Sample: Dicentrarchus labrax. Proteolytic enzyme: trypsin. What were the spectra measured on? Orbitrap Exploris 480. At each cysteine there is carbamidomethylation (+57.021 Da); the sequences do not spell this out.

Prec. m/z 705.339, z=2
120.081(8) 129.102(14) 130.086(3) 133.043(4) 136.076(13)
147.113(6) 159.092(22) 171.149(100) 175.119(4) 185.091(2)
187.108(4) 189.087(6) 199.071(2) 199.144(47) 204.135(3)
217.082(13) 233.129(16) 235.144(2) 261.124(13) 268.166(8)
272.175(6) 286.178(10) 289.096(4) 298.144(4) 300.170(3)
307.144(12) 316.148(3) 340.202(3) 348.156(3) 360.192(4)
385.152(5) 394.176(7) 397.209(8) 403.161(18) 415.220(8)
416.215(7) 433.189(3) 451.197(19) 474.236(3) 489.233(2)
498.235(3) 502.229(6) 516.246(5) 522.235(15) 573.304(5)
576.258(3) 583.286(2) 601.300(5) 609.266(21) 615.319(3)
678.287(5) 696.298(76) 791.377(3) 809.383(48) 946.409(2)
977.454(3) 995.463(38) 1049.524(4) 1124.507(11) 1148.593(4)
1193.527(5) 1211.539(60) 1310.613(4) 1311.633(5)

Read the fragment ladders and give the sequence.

Precursor m/z 705.339, charge 2+, neutral mass 1408.663 Da.

y series, read from the C-terminus, beginning at water plus a proton (19.018):
y1 147.113: +128.095 = K
y2 307.144: +160.031 = C(+57.02)
y3 394.176: +87.032 = S
y4 451.197: +57.021 = G
y5 522.235: +71.038 = A
y6 609.266: +87.031 = S
y7 696.298: +87.032 = S
y8 809.383: +113.085 = L/I
y9 995.463: +186.080 = W
y10 1124.507: +129.044 = E
y11 1211.539: +87.032 = S
y12 1310.613: +99.074 = V
Gap between the last y ion and the whole peptide (MH+): 99.06 = V

b series, N-terminal end first, starting from the mass of a proton (1.007):
b2 199.144: +198.137 = perhaps V + V
b3 286.178: +87.034 = S
b4 415.220: +129.042 = E
b5 601.300: +186.080 = W

It matches VVSEWISSAGSCK, which is 1408.666 Da by calculation. These steps cannot tell L from I.

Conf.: high
Explained peaks: y1-H2O 129.102 | y1-NH3 130.086 | immonium C(cam) 133.043 | y1 147.113 | immonium W 159.092 | a2 171.149 | internal-VS 187.108 | internal-SE-CO 189.087 | internal-SE-H2O 199.071 | b2 199.144 | internal-SE 217.082 | b3-H2O 268.166 | internal-WI-CO 272.175 | b3 286.178 | internal-WI 300.170 | y2 307.144 | internal-VSE 316.148 | internal-SEW-H2O 385.152 | y3 394.176 | b4-H2O 397.209 | internal-SEW 403.161 | b4 415.220 | y4-H2O 433.189 | y4 451.197 | internal-WISS 474.236 | y9-H2O²⁺ 489.233 | y9²⁺ 498.235 | internal-VSEW 502.229 | internal-SEWI 516.246 | y5 522.235 | a5 573.304 | b5-H2O 583.286 | b5 601.300 | y6 609.266 | y7-H2O 678.287 | y7 696.298 | y8-H2O 791.377 | y8 809.383 | y9-H2O 977.454 | y9 995.463 | y10 1124.507 | y11-H2O 1193.527 | y11 1211.539 | y12 1310.613